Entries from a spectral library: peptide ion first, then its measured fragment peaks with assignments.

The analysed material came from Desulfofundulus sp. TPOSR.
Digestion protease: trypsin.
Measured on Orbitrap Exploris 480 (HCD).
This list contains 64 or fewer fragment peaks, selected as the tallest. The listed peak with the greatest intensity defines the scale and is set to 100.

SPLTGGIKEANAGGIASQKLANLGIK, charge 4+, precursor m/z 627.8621
101.071 10 immonium Q
129.103 63 y1-18
130.087 9 y1-17
136.076 6
143.119 7
147.113 22 y1
157.098 55 a2
183.150 18 internal PL-28
185.093 46 b2
211.145 12 internal PL
216.099 7 internal SQ
228.136 7 internal NL
280.167 11 b3-18
298.178 18 b3
317.221 7 y3
329.185 9 internal KEA
399.226 13 b4
535.289 7
536.332 11 y10(2+)
570.317 6
571.850 15 y11(2+)
601.604 10
601.855 14
606.106 19 y25(4+)
606.356 23 y25(4+) 13C
606.605 20 y25(4+) 13C2
615.387 23 y6
618.840 32
623.360 9 prec-18(4+)
623.604 10 prec-17(4+)
656.910 8 y13(2+)
662.335 8
670.374 7
685.069 7 y21(3+)
685.415 41 y14(2+)
704.075 38 y22(3+)
704.409 54 y22(3+) 13C
720.933 19 y15(2+)
728.472 35 y7
731.753 8
732.082 15
733.375 6
737.757 100 y23(3+)
741.413 7
769.449 9 y16-17(2+)
770.111 10
775.453 51 y24(3+)
777.954 14 y16(2+)
778.452 14 y16(2+) 13C
780.434 9
789.447 7
813.475 16 y17(2+)
834.436 8
856.570 19 y8
877.997 18 y18(2+)
933.525 7 y19-17(2+)
942.047 13 y19(2+)
956.492 13
984.624 7 y9
1069.581 8
1071.664 17 y10
1072.647 9
1142.693 17 y11
1236.671 8
Confidence: 99%

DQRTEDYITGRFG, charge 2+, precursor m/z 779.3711
101.071 3 immonium Q
110.072 8
120.081 11 immonium F
129.103 22
136.076 6 immonium Y
143.118 3
157.134 3
175.118 5
226.118 4
289.161 4
292.684 3
298.151 3
313.185 3
497.232 3
546.297 3
552.347 3
610.800 3
630.283 8 b5
659.891 3
668.312 6 b11(2+)
675.336 6
709.406 3
712.843 7 y12-18(2+)
713.345 8 y12-17(2+)
721.857 100 y12(2+)
745.311 15 b6
748.869 3
751.507 4
756.892 3
757.417 9
757.710 3
757.885 3
758.053 3
758.378 5
770.368 5 prec-18(2+)
770.857 5 prec-17(2+)
788.416 5
789.415 5
813.431 19 y7
814.420 5
821.552 5
822.558 6
834.391 4
898.971 3
908.379 3 b7
916.483 3
917.472 7
928.428 6
940.449 3
946.450 3
947.458 5
1021.450 4 b8
1022.466 4
1041.492 3
1057.469 3
1075.495 3
1093.529 3
1094.530 5
1098.551 5
1130.561 3
1131.570 6
1132.553 4
1141.544 4
1158.536 5 y10
Confidence: 99%

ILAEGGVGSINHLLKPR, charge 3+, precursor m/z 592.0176
101.071 6
102.055 5 immonium E
110.072 10 immonium H
120.081 5
129.103 24
136.076 3
157.134 9 internal LA-28
173.093 6 internal AE-28
175.119 8 y1
185.129 7 internal LA
197.130 4
199.181 84 a2
201.088 9 internal AE
227.176 50 b2
258.110 4 internal AEG
272.173 27 y2
298.213 10 b3
314.174 3 internal LAE
315.130 4 internal AEGG
328.116 11
386.202 5
400.268 17 y3
439.276 4 y7(2+)
478.246 9
513.353 15 y4
539.328 4 y9(2+)
567.843 22 y10(2+)
577.315 11
606.313 5
612.386 4
616.378 5
617.385 7
617.878 6
626.437 11 y5
645.888 15 y12(2+)
650.850 5
665.890 7 y13-17(2+)
666.383 4
674.399 57 y13(2+)
676.379 7
729.920 8 y14-18(2+)
730.414 12 y14-17(2+)
738.920 35 y14(2+)
756.930 6
763.500 8 y6
765.429 5 y15-18(2+)
765.930 11 y15-17(2+)
772.319 7
774.439 100 y15(2+)
780.416 4
825.478 4
830.981 23 y16(2+)
877.544 17 y7
922.442 4
954.531 11
972.550 3
990.628 7 y8
1035.531 4
1077.638 7
1134.679 26 y10
1136.673 5
1148.611 5 b12
1264.625 8
1276.709 5
Confidence: 99%